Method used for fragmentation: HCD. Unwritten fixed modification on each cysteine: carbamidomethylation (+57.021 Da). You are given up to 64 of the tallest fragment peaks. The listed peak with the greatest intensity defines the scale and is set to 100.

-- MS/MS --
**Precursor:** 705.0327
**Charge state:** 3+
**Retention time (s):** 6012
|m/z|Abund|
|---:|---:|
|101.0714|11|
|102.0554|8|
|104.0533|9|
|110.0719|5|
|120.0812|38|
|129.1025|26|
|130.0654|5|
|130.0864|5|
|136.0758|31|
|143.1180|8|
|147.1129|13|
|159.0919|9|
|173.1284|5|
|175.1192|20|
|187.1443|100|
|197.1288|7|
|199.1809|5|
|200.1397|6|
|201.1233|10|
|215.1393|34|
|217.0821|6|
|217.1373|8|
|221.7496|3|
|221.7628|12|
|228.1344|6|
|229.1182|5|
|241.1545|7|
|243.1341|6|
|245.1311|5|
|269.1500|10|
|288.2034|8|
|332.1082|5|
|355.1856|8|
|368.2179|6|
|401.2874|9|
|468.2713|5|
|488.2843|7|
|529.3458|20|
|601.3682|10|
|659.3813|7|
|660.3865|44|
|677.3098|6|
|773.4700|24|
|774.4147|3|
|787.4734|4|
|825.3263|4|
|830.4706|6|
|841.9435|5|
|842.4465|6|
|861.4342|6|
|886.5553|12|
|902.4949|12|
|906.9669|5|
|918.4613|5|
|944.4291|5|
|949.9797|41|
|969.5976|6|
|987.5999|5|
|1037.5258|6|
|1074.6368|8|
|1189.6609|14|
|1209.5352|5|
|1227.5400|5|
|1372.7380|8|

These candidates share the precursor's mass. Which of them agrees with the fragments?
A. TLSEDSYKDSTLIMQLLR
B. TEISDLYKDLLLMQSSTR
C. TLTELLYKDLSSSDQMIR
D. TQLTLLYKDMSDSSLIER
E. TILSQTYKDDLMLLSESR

A - TLSEDSYKDSTLIMQLLR. How many b and y ions match? 15 for A, 2 for B, 4 for C, 1 for D and 4 for E.

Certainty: 99%
Assigned peaks: y1 175.1192; y2 288.2034; y3 401.2874; y4 529.3458; y5 660.3865; y6 773.4700; y7 886.5553; y8 987.5999; y9 1074.6368; y10 1189.6609; y11++ 659.3813; y14++ 841.9435; y16++ 949.9797; b2 215.1393; b11 1227.5400; y8-H2O 969.5976; b2-H2O 197.1288; b11-H2O 1209.5352; a2 187.1443; internal LS-CO 173.1284; internal LS 201.1233; internal SE 217.0821; internal IM-CO 217.1373; internal IM 245.1311; internal SED 332.1082; immonium Q 101.0714; immonium E 102.0554; immonium M 104.0533; immonium Y 136.0758; y14++ M+1 842.4465